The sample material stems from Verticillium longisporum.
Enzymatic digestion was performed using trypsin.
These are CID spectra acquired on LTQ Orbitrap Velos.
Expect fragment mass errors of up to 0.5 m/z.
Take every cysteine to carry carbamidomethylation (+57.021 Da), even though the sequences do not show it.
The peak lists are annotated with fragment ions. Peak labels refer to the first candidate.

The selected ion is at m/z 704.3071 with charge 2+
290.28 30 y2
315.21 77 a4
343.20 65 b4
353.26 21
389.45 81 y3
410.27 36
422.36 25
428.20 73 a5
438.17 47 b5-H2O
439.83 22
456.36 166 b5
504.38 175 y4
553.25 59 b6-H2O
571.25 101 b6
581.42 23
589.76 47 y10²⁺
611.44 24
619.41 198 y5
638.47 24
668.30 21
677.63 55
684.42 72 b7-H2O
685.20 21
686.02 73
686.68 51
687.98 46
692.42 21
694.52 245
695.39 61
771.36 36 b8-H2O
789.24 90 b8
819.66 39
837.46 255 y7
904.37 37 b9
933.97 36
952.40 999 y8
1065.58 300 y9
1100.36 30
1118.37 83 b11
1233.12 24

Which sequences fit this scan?
1) GGDLLDMSDDVDR	0.99

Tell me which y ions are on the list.
y2, y3, y4, y5, y7, y8, y9 and y10.

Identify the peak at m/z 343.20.
The peak at m/z 343.20 is the ion b4, which here means the first 4 residues (GGDL), charge 1+.

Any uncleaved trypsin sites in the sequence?
No missed cleavages.